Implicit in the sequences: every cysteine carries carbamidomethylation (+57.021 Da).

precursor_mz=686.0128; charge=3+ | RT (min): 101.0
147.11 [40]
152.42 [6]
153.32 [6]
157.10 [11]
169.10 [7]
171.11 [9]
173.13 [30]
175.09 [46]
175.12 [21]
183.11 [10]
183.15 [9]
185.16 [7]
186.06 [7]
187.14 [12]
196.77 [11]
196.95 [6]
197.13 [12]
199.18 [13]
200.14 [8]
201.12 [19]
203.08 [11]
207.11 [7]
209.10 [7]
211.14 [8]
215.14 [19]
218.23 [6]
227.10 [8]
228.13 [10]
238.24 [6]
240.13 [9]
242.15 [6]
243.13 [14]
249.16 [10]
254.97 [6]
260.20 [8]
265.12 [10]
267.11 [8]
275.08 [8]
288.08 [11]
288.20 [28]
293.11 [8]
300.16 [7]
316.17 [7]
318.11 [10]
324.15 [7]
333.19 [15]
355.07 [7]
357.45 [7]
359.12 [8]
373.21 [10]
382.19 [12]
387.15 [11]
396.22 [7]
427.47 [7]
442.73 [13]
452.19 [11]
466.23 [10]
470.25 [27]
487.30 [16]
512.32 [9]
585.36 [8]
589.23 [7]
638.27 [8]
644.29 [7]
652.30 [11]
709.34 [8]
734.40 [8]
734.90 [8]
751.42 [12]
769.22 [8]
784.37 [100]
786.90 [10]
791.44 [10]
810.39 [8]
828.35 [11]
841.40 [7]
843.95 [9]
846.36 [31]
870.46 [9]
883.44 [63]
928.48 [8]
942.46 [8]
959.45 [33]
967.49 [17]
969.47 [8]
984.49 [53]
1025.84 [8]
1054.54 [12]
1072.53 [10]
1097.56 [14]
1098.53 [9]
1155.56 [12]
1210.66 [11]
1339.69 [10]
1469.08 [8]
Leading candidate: AMDDGVKEILTVGQEHWK
How sure: high
Error: +3.4 ppm; Matched intensity: 56%; Taxon: Dicentrarchus labrax; Observed mass: 2055.017 Da
Fragment annotation: 147.11 -> y1, 157.10 -> internal GV, 173.13 -> internal TV-CO, 175.09 -> a2, 183.11 -> internal TV-H2O, 187.14 -> internal LT-CO, 197.13 -> internal LT-H2O, 201.12 -> internal TV, 203.08 -> b2, 215.14 -> internal LT, 243.13 -> internal EI, 267.11 -> internal EH, 288.08 -> internal DDG, 316.17 -> y2-NH3, 318.11 -> b3, 324.15 -> internal HW, 333.19 -> y2, 387.15 -> internal DDGV, 452.19 -> internal GQEH, 470.25 -> y3, 589.23 -> b6, 709.34 -> y5-H2O, 734.40 -> y12^2+, 734.90 -> y12^2+ iso1, 784.37 -> y6, 828.35 -> b8-H2O, 846.36 -> b8, 883.44 -> y7, 959.45 -> b9, 984.49 -> y8, 1072.53 -> b10, 1097.56 -> y9, 1155.56 -> b11-H2O, 1210.66 -> y10, 1339.69 -> y11

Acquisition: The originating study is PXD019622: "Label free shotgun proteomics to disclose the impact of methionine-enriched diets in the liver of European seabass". The sample was prepared from Dicentrarchus labrax. Liver protein extracted in urea/thiourea/CHAPS, 2-D cleanup, SP3 preparation, Trypsin/LysC digestion; nanoLC on 50 cm C18 EASY-Spray column coupled to Q Exactive, positive DDA top-10 HCD; TOP3 precursor-intensity label-free quantification. Experimental condition: material: liver; time: 85 days of feeding. The digest was prepared with trypsin. MS instrument: Q Exactive.